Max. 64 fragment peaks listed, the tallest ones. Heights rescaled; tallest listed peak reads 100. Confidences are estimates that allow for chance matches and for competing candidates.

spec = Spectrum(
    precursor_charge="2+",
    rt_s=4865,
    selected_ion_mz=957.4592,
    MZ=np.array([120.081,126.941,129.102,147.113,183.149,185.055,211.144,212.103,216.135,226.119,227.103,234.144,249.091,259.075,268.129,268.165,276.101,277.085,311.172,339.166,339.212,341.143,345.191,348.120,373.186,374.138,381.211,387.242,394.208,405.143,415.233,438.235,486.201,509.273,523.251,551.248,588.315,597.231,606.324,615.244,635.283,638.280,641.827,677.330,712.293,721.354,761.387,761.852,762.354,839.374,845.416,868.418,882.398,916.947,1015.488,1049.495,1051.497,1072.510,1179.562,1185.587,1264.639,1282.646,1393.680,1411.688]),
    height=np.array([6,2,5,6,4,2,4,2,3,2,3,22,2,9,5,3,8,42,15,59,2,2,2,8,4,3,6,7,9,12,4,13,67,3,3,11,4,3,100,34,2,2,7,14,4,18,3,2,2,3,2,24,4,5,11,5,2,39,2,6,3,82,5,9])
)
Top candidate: QVGAM[Oxidation]EPLGFFDPAGFSK, probability 99%
Modified residues: oxidation on M5
Formula: C88H128N20O26S
Matched intensity: 89%
Cleavages seen: 13 of 17
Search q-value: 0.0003
Fragment ions: y6 (606.324), y12 (1282.646), b5-17 (486.201), b4-17 (339.166), internal M[Oxidation]E (277.085), y10 (1072.510), b6-17 (615.244), y8 (868.418), y2 (234.144), y7 (721.354), internal PLGFFD (677.330), y4 (438.235), internal GAM[Oxidation]E (405.143), y9 (1015.488), y13 (1411.688), internal M[Oxidation]E-18 (259.075), internal GAM[Oxidation] (276.101), internal AM[Oxidation]E (348.120), y12^2+ (641.827), y11 (1185.587), imm F (120.081), y3 (381.211), y1 (147.113), y13-18 (1393.680), y1-18 (129.102), b3-17 (268.129), b9-17 (882.398), internal PL (211.144), b7-17 (712.293), internal PL-28 (183.149), y6-18 (588.315), internal PLGF (415.233), internal PAGF (373.186), internal M[Oxidation]EP (374.138), y2-18 (216.135), internal PLG (268.165), y12-18 (1264.639), internal EP (227.103), y5 (509.273), internal M[Oxidation]E-28 (249.091), internal PAG (226.119), internal DPAG (341.143)

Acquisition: The digesting enzyme was trypsin. MS2 fragmentation method: HCD.